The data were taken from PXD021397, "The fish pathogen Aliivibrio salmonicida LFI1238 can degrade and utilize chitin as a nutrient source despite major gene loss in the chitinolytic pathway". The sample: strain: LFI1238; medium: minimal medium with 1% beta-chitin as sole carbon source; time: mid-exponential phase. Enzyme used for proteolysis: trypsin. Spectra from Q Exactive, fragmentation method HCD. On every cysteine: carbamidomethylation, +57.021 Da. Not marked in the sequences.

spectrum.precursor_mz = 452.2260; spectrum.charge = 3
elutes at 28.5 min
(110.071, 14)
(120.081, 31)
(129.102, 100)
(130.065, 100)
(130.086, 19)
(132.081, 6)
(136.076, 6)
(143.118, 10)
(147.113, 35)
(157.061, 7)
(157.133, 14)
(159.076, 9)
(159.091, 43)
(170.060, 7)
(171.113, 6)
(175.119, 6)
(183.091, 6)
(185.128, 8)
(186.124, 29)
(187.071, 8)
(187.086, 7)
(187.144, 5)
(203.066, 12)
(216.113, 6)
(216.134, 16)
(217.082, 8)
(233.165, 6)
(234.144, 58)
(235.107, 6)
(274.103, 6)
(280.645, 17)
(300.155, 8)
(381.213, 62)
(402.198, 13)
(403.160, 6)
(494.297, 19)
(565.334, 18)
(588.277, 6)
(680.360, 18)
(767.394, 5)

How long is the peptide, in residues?
12 residues.

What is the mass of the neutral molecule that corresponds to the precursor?
Evaluating 3 × (m/z − 1.00728) gives 1353.656 Da.

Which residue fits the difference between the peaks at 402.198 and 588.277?
The interval measures 186.079 and matches tryptophan (W), residue mass 186.079.

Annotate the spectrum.
  147.11 y1
  234.14 y2
  381.21 y3
  494.30 y4
  565.33 y5
  680.36 y6
  767.39 y7
  186.12 b2
  402.20 b4
  588.28 b5
  129.10 y1-H2O
  130.09 y1-NH3
  216.13 y2-H2O
  157.13 internal-AI-CO
  159.08 internal-DA-CO
  185.13 internal-AI
  187.07 internal-DA
  203.07 internal-SD
  217.08 internal-TD
  235.11 internal-FS
  274.10 internal-SDA
  300.16 internal-DAI
  403.16 internal-TDW
  120.08 imm(F)
  159.09 imm(W)

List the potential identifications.
GKTDWSDAIFSK, 0.99

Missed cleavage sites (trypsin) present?
It contains 1, located after K2.